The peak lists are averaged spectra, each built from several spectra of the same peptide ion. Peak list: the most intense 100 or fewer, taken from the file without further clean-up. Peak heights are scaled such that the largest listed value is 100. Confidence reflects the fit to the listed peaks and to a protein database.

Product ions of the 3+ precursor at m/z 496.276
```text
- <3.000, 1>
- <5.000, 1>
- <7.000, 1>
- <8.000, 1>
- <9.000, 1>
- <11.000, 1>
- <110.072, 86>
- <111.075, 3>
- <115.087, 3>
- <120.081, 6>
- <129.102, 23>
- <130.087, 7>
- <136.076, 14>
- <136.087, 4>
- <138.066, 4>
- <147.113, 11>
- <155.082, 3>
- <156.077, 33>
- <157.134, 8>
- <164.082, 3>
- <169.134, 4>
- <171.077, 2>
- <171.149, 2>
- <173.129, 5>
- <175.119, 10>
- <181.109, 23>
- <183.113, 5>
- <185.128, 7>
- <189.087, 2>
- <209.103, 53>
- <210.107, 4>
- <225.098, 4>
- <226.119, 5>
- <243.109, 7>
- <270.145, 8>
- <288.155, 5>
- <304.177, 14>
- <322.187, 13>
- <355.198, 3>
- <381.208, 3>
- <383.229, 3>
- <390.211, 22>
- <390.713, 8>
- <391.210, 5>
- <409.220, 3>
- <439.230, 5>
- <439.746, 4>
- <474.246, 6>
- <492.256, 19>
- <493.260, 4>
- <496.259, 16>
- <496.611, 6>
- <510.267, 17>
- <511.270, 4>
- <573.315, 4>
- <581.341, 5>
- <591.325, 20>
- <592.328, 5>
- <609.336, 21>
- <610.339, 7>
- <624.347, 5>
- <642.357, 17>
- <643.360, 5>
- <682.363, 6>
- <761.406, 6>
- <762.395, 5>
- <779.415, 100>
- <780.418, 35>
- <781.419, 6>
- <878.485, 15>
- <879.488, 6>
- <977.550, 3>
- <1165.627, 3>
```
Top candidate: HAISTVVPSRPVSH - very strong, 99%
Modifications: none
Calculated monoisotopic mass: 1485.8052 Da
Matched intensity: 79%
Bond coverage: 10 of 13
Source protein: RNA-binding protein Hfq (hfq, P0A6X3)
Taxon: Escherichia coli
Interpreted peaks: 156.077 -> y1, 243.109 -> y2, 439.230 -> y4, 682.363 -> y6, 779.415 -> y7, 390.211 -> y7++, 878.485 -> y8, 439.746 -> y8++, 977.550 -> y9, 1165.627 -> y11, 209.103 -> b2, 322.187 -> b3, 409.220 -> b4, 510.267 -> b5, 609.336 -> b6, 138.066 -> y1-H2O, 225.098 -> y2-H2O, 761.406 -> y7-H2O, 762.395 -> y7-NH3, 381.208 -> y7-H2O++, 304.177 -> b3-H2O, 492.256 -> b5-H2O, 591.325 -> b6-H2O, 181.109 -> a2, 581.341 -> a6, 157.134 -> int. AI-CO, 171.077 -> int. ST-H2O, 185.128 -> int. AI, 189.087 -> int. ST, 270.145 -> int. STV-H2O, 288.155 -> int. STV, 383.229 -> int. VVPS, 624.347 -> int. PSRPVS, 110.072 -> imm(H), 111.075 -> imm(H) isotope, 210.107 -> b2 isotope, 390.713 -> y7++ isotope, 391.210 -> y7++ 2nd isotope, 493.260 -> b5-H2O isotope, 511.270 -> b5 isotope, 592.328 -> b6-H2O isotope, 610.339 -> b6 isotope, 780.418 -> y7 isotope, 781.419 -> y7 2nd isotope, 879.488 -> y8 isotope

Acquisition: The sample was prepared from Escherichia coli. Fragmentation = HCD.